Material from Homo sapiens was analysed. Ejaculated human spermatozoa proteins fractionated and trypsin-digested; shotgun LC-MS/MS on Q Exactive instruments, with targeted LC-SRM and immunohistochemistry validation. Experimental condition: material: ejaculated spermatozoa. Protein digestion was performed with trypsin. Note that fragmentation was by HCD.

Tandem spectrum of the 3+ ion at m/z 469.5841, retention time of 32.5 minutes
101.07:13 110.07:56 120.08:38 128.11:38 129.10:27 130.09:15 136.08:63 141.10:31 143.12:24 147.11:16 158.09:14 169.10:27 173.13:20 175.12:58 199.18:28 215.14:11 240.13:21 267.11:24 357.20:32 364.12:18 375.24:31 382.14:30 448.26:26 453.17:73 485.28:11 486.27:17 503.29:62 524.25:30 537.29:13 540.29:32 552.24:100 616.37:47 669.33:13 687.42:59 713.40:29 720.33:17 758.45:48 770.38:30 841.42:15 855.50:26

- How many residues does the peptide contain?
  13 amino acid residues.

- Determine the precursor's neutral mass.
  The expression (m/z − 1.00728) × 3 evaluates to 1405.730 Da.

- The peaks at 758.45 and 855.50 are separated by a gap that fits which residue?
  That is a gap of 97.05, so it matches proline (P) (residue mass 97.05).

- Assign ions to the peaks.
  y1 175.12
y3 375.24
y4 503.29
y6 687.42
y7 758.45
y8 855.50
b2 267.11
b3 382.14
b4 453.17
b5 552.24
b7 720.33
y1-NH3 158.09
y4-H2O 485.28
y4-NH3 486.27
b3-H2O 364.12
a5 524.25
int PA-CO 141.10
int PA 169.10
int PAA 240.13
Q immonium 101.07
H immonium 110.07

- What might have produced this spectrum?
  1. HEDAVPAALQSLR (confidence 0.99)